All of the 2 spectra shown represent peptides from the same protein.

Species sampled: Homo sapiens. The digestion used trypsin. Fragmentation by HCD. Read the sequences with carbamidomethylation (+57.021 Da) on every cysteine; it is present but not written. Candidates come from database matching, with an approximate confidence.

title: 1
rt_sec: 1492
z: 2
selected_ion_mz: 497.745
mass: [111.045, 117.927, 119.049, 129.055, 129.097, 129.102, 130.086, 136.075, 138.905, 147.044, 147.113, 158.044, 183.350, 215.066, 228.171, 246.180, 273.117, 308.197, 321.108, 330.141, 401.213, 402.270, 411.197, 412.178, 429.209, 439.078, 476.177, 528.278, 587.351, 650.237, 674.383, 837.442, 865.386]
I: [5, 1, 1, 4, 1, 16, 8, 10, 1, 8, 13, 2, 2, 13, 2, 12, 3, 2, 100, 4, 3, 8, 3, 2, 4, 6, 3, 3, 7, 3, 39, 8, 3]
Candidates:
1. [+42.0106]-DYSGQGVVK: 99%
Peak assignments: 129.102 [y1-H2O] | 130.086 [y1-NH3] | 136.075 [Imm-Y] | 147.113 [y1] | 158.044 [b1] | 228.171 [y2-H2O] | 246.180 [y2] | 273.117 [internal SGQ] | 321.108 [b2] | 330.141 [internal SGQG] | 402.270 [y4] | 587.351 [y6] | 650.237 [b6] | 674.383 [y7] | 837.442 [y8]

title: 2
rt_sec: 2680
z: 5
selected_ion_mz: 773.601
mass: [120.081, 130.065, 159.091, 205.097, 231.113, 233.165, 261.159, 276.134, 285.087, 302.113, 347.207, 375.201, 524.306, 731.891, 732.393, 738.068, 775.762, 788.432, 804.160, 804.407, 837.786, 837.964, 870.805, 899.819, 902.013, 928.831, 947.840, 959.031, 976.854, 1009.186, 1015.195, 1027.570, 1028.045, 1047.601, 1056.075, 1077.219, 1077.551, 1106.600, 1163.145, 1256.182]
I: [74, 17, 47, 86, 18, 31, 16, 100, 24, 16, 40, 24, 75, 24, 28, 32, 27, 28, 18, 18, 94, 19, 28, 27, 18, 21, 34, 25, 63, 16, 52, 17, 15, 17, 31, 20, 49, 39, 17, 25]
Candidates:
1. FGAVFLWDSGSSVGEITGHNKVINSVDIKQSRPYR: 99%
Peak assignments: 120.081 [Imm-F] | 159.091 [Imm-W] | 205.097 [b2] | 233.165 [internal FL-CO] | 261.159 [internal FL] | 276.134 [b3] | 302.113 [internal WD] | 347.207 [a4] | 375.201 [b4] | 524.306 [y8²⁺] | 731.891 [y12²⁺] | 732.393 [y12²⁺+i] | 738.068 [y19³⁺] | 775.762 [y20³⁺] | 788.432 [y13²⁺] | 837.786 [y22³⁺] | 837.964 [y14²⁺] | 870.805 [y23³⁺] | 899.819 [y24³⁺] | 902.013 [y15²⁺] | 928.831 [y25³⁺] | 947.840 [y26³⁺] | 959.031 [y16²⁺] | 976.854 [y27³⁺] | 1015.195 [y28³⁺] | 1027.570 [y17²⁺] | 1047.601 [y8] | 1056.075 [y18²⁺] | 1077.219 [y29³⁺] | 1077.551 [y29³⁺+i] | 1106.600 [y19²⁺] | 1163.145 [y20²⁺] | 1256.182 [y22²⁺]

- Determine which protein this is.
  WD repeat-containing protein 1 (WDR1, O75083).

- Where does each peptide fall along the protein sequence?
  FGAVFLWDSGSSVGEITGHNKVINSVDIKQSRPYR (127-161), DYSGQGVVK (397-405).

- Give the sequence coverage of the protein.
  44/606 residues (7%).